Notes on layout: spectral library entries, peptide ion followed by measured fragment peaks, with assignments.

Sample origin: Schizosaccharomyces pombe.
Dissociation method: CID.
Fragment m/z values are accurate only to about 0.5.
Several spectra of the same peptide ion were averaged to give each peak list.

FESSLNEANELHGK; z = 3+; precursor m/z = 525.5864
186.20 6 [y2-H2O]; 249.20 8 [a2]
250.10 1; 259.10 1
277.20 10 [b2]; 341.30 1
384.60 2; 417.00 1
418.10 2; 440.70 1
445.70 1; 454.50 1
472.40 2; 479.40 1
490.30 1; 494.20 1
498.70 3; 501.80 2
503.50 1; 506.60 3 [y9(2+)]
507.20 4; 508.10 4
512.40 1; 513.90 13
516.10 9; 516.60 6
519.40 1; 563.00 2 [y10(2+)]
606.50 4 [y11(2+)]; 623.60 1
631.80 3; 632.60 2
641.00 11 [y12-H2O(2+)]; 641.90 2
650.00 100 [y12(2+)]; 651.10 2
696.60 3; 697.40 3
705.40 4 [y13-H2O(2+)]; 714.30 6 [y13(2+)]
714.90 2; 750.40 1
761.40 2; 762.60 1
768.30 2; 1011.40 1
Certainty: 99%

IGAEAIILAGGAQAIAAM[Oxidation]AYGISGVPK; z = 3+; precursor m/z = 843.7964
244.20 4; 343.30 3
400.30 4 [y4]; 487.30 7 [y5]
555.40 2; 657.40 6 [y7]
668.40 4 [b7]; 733.50 3
781.40 5 [b8]; 789.40 3
790.10 3; 808.20 4
810.80 6; 817.50 4
820.30 7; 821.50 3
822.70 5; 824.10 3
825.40 6; 826.20 5
828.20 4; 830.70 4
831.90 3; 834.50 4 [b9-H2O]
852.40 4 [b9]; 855.50 3 [b19(2+)]
875.20 3; 891.50 3
896.60 2; 897.60 3
909.50 7 [b10]; 931.70 3 [y20(2+)]
937.10 9 [b20(2+)]; 952.40 3
965.60 10 [b21(2+)]; 988.00 3 [y21(2+)]
1008.50 2; 1022.10 28 [b22(2+)]
1023.10 5; 1037.50 3 [b12]
1038.60 3; 1043.60 3
1044.70 4 [y22(2+)]; 1051.60 2
1056.80 3; 1065.60 8 [b23(2+)]
1085.00 10 [b24-H2O(2+)]; 1085.60 4
1086.90 3; 1094.20 3 [b24(2+)]
1129.70 3; 1134.70 3
1143.70 100 [b25(2+)]; 1144.70 2
1173.60 4; 1191.70 2
1236.50 4; 1243.60 2
1244.60 5; 1343.70 4
1349.60 6; 1420.70 4 [b16]
1434.60 5; 1438.00 2
Certainty: 99%

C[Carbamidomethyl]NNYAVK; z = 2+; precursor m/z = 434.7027
129.30 2; 130.20 4 [y1-NH3]
147.10 11 [y1]; 175.20 10
187.20 2; 219.20 10
228.20 2; 230.20 2
246.10 8 [y2]; 247.20 8 [a2]
248.20 3; 258.10 4 [b2-NH3]
275.10 6 [b2]; 305.30 2
317.30 9 [y3]; 355.10 2
358.30 3; 371.40 3
372.30 5; 375.20 2
382.50 2; 385.00 3
389.30 4; 399.40 3
400.20 5; 403.80 3
406.30 2; 408.30 2
409.40 3; 412.70 3
416.40 13; 417.20 47
418.30 3; 419.20 2
422.30 3; 425.90 100 [p-H2O(2+)]
426.80 7; 428.30 4
480.30 7 [y4]; 492.20 5
493.30 7; 507.10 2
533.20 3; 535.10 4 [b4-NH3]
552.20 5 [b4]; 577.20 3
589.20 6; 594.40 21 [y5]
595.30 4; 606.10 7
607.10 2; 621.20 47
622.30 14; 623.20 4
677.30 1; 688.20 14
689.30 2; 704.10 3
705.30 14 [b6-NH3]; 706.30 3 [b6-NH3 iso1]
708.40 4 [y6]; 719.30 4
722.30 10 [b6]; 723.30 2 [b6 iso1]
Certainty: 99%

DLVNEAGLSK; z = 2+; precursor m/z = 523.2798
183.10 2; 201.20 28 [a2]
229.00 29 [b2]; 234.20 9 [y2]
272.40 3; 278.10 10
282.20 3; 283.20 7
310.20 2 [b3-H2O]; 328.20 14 [b3]
347.20 3 [y3]; 404.30 14 [y4]
409.20 16 [y8(2+)]; 442.30 5 [b4]
456.00 2; 465.40 13
469.30 2; 473.50 4
475.30 19 [y5]; 476.40 2 [y5 iso1]
478.40 2; 487.60 5
488.20 3; 492.00 3
493.30 3; 496.40 4
496.90 4; 500.20 5
501.10 4; 504.60 10
505.40 19; 506.00 10
508.70 4; 510.80 6
511.10 7; 514.00 64 [p-H2O(2+)]
514.80 28; 516.70 3
554.20 3 [b5-NH3]; 571.30 8 [b5]
604.30 13 [y6]; 614.80 3
624.40 2 [b6-H2O]; 625.30 3 [b6-NH3]
642.30 6 [b6]; 670.50 3
682.20 3; 684.30 5
699.20 3; 700.60 2
701.40 3 [y7-NH3]; 718.40 100 [y7]
719.40 13 [y7 iso1]; 749.40 21
752.10 2; 794.30 3
795.30 6; 800.30 3
812.50 9 [b8]; 817.40 73 [y8]
818.40 10 [y8 iso1]; 860.30 5
899.40 4 [b9]; 941.60 3
Certainty: 99%

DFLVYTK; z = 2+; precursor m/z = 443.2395
175.10 2; 235.20 37 [a2]
236.10 2; 248.20 2
263.20 21 [b2]; 278.20 2
311.20 2; 312.30 2
330.30 3; 331.30 2
351.70 2; 355.40 2
358.30 6 [b3-H2O]; 369.80 2
371.40 2; 375.20 2
376.20 15 [b3]; 377.40 2 [b3 iso1]
379.40 3; 385.90 2
390.60 2; 397.50 2
398.40 2; 402.50 2
407.40 2; 410.70 2
411.30 15 [y3]; 412.50 3
413.40 2; 415.50 2
416.40 2; 457.30 2
475.30 9 [b4]; 476.50 2
485.30 2; 486.30 2
510.30 42 [y4]; 511.30 7 [y4 iso1]
513.60 2; 516.60 2
520.70 2; 522.80 3
523.80 2; 529.50 2
534.70 3; 547.40 2
548.10 2; 550.60 3
555.40 3; 556.40 3
575.30 11; 576.50 2
578.60 2; 597.30 2
598.40 2; 607.40 2
608.30 2; 623.40 100 [y5]
624.40 19 [y5 iso1]; 638.50 2
656.40 3; 665.40 2
702.40 3; 739.50 2
Certainty: 99%